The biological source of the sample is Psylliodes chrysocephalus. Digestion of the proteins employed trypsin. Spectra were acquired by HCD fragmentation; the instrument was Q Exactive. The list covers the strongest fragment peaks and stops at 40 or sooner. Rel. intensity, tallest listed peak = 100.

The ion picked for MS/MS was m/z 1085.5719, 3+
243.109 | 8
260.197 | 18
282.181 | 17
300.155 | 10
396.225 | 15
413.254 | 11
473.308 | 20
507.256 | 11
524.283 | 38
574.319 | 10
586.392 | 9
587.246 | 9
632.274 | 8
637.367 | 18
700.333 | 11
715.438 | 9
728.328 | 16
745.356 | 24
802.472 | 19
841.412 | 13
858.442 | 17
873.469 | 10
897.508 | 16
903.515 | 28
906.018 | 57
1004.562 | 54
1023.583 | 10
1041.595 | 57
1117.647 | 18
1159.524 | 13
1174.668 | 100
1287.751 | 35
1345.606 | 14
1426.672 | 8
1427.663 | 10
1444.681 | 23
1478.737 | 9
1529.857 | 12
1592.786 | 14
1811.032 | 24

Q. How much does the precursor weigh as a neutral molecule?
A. 3253.694 Da [(m/z − 1.00728) × 3].

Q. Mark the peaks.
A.
mz,ion
260.197,y2+ +IK
473.308,y4+ +NV
586.392,y5+ +I
715.438,y6+ +E
802.472,y7+ +S
903.515,y8+ +T
1004.562,y9+ +T
1117.647,y10+ +L
1174.668,y11+ +G
1287.751,y12+ +L
1529.857,y14+ +NQ
1811.032,y17+ +PLA
906.018,y17++
300.155,b3+ +LAD
632.274,b6+ +MSN
745.356,b7+ +L
858.442,b8+ +L
1159.524,b11+ +GED
1345.606,b12+ +W
1444.681,b13+ +V
897.508,y17-NH3++
728.328,b7-NH3+
841.412,b8-NH3+
1426.672,b13-H2O+
1427.663,b13-NH3+
243.109,NQ internal
282.181,PLA internal
396.225,PLAN internal
524.283,PLANQ internal
637.367,PLANQL internal

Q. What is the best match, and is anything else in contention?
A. LADMSNLLGEDWVPLANQLGLTTSEINVIK
Estimated probability: 99%

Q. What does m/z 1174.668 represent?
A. The ion observed at m/z 1174.668 is y11+. It represents the last 11 residues (GLTTSEINVIK), charge 1+.